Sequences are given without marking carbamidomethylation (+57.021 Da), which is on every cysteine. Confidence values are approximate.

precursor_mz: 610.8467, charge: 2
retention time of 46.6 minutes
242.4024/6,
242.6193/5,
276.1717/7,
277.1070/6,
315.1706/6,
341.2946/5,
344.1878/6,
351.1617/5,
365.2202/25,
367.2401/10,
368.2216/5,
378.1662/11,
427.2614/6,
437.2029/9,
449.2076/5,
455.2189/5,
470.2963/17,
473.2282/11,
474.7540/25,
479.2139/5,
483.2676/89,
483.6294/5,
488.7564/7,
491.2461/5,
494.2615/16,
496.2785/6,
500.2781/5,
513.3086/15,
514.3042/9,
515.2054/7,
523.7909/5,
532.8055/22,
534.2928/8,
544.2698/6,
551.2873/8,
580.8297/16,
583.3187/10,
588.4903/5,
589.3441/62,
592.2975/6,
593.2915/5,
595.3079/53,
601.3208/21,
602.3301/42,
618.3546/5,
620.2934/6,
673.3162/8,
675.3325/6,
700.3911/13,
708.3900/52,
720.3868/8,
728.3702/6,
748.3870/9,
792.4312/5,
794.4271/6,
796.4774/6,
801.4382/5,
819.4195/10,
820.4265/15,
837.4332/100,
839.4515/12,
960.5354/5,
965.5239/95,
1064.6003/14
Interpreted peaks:
365.2202: y3
367.2401: b3-NH3
378.1662: TEF internal
470.2963: VKEL internal
474.7540: y8-NH3^2
483.2676: y8^2
491.2461: LTEF internal
494.2615: y4
496.2785: b4-NH3
513.3086: b4
523.7909: y9-H2O^2
532.8055: y9^2
595.3079: y5
602.3301: p-NH3^2
708.3900: y6
819.4195: y7-H2O
837.4332: y7
839.4515: b7-NH3
965.5239: y8
1064.6003: y9
Candidate peptides:
1. [+43.0058]-LVKELTEFAK (fairly high, 90%)
Modified residues: carbamylation on the N-terminus | Mass error: -2.0 ppm

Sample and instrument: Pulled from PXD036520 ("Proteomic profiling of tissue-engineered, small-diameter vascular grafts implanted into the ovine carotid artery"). Species of origin: Ovis aries. Proteins were digested with trypsin. MS/MS acquired on timsTOF Pro.